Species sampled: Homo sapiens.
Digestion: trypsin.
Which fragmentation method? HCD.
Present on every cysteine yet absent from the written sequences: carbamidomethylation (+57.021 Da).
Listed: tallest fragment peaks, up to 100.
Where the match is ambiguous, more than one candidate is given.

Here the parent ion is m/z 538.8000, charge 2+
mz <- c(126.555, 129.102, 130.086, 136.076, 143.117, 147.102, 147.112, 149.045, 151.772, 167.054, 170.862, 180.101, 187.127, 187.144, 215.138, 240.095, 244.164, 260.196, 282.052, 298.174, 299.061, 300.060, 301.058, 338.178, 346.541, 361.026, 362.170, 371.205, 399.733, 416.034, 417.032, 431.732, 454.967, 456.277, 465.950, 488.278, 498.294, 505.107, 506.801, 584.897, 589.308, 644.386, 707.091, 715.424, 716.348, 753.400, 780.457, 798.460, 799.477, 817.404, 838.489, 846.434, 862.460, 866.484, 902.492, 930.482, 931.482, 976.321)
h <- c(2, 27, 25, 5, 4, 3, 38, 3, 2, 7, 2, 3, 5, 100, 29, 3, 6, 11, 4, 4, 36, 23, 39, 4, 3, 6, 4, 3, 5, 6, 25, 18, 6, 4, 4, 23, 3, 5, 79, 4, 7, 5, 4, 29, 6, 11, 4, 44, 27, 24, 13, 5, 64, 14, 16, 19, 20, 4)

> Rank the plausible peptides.
1) TLM[+15.9949]ARPMIK (0.99)

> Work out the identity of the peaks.
187.144 -> a2, 506.801 -> prec-CH4SO++, 862.460 -> y7, 798.460 -> y7-CH4SO, 147.112 -> y1, 715.424 -> y6, 215.138 -> b2, 129.102 -> y1-H2O, 130.086 -> y1-NH3, 817.404 -> b7, 488.278 -> y8++, 931.482 -> b8 iso1, 930.482 -> b8, 431.732 -> y7++, 902.492 -> a8, 866.484 -> b8-CH4SO, 753.400 -> b7-CH4SO, 260.196 -> y2, 589.308 -> b5, 644.386 -> y5, 399.733 -> y7-CH4SO++, 456.277 -> y8-CH4SO++, 362.170 -> b3, 298.174 -> b3-CH4SO

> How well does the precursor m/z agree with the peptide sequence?
Theory gives m/z 538.8014; the error is then -2.6 ppm.

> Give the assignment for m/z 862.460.
Assignment for m/z 862.460: y7, i.e. the last 7 residues (MARPMIK), charge 1+.

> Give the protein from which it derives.
Protein ABHD18 (ABHD18, Q0P651), residues 126 to 134.

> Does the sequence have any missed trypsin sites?
Missed cleavages: none.